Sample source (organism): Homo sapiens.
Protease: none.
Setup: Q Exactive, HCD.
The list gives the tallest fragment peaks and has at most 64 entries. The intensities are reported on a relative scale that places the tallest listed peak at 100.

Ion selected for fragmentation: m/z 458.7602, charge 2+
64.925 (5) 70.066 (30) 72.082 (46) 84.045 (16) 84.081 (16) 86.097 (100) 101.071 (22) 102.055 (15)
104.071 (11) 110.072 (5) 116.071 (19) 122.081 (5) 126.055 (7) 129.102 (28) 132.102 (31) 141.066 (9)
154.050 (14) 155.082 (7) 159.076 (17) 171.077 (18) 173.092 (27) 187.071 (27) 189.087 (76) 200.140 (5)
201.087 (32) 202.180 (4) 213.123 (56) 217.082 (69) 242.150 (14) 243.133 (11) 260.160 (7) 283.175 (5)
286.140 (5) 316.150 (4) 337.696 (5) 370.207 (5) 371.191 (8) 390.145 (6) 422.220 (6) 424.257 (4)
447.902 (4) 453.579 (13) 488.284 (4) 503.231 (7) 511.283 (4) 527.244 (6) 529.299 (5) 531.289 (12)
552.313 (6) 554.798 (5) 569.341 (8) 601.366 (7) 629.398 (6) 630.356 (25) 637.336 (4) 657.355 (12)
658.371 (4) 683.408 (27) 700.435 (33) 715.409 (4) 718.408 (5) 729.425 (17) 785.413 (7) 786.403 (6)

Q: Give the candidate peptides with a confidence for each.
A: SEAKIQQL
Assignment confidence: confident

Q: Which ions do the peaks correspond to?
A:
| m/z | ion |
|---|---|
| 132.102 | y1+ |
| 260.160 | y2+ |
| 629.398 | y5+ |
| 700.435 | y6+ |
| 217.082 | b2+ |
| 529.299 | b5+ |
| 657.355 | b6+ |
| 785.413 | b7+ |
| 242.150 | y2-H2O+ |
| 243.133 | y2-NH3+ |
| 370.207 | y3-H2O+ |
| 371.191 | y3-NH3+ |
| 683.408 | y6-NH3+ |
| 511.283 | b5-H2O+ |
| 189.087 | a2+ |
| 84.045 | immonium E-H2O |
| 84.081 | immonium K-NH3 |
| 86.097 | immonium L/I |
| 101.071 | immonium Q |
| 102.055 | immonium E |

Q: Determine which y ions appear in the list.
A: y1, y2, y5 and y6.

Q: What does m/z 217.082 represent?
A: The ion b2+ gives the peak at m/z 217.082; it corresponds to the first 2 residues (SE), charge 1+.

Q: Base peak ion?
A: m/z 86.097 is labelled immonium L/I, which refers to the immonium ion of leucine or isoleucine.